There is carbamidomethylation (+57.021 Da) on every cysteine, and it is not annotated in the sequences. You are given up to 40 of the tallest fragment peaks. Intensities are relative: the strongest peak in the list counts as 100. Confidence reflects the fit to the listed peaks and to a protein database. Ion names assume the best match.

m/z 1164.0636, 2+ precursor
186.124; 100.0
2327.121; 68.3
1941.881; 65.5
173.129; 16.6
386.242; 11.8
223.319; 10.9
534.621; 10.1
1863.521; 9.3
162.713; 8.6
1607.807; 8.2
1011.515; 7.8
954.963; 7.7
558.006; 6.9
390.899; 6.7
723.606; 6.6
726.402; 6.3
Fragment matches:
* 1941.88 = y16
* 386.24 = b4
* 726.40 = b7
* 1607.81 = b14
* 954.96 = b16^2
* 1011.52 = b17^2
* 173.13 = a2
* 2327.12 = precursor
Interpretation: SLGKPKDEFKEANYWDLSAE, fairly confident
Mods: none; Formula: C105H155N25O35; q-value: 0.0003; Protein: Putative rhodanese sulfurtransferase (NVIE_025130, A0A060HUL3); Measured neutral mass: 2326.113 Da; Order not fixed by the main ion series: S1-K4, P5-D7, E8-Y14, W15-D16, S18-E20

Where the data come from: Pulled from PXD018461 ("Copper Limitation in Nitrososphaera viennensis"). Species of origin: Nitrososphaera viennensis EN76. The sample: strain: EN76; material: cells; treatment: copper limitation (TETA chelator); time: 13 days; extract: TRIzol protein extract. Enzyme used for proteolysis: trypsin. The instrument was Q Exactive Plus. Note that fragments of known charge are reported as if singly charged.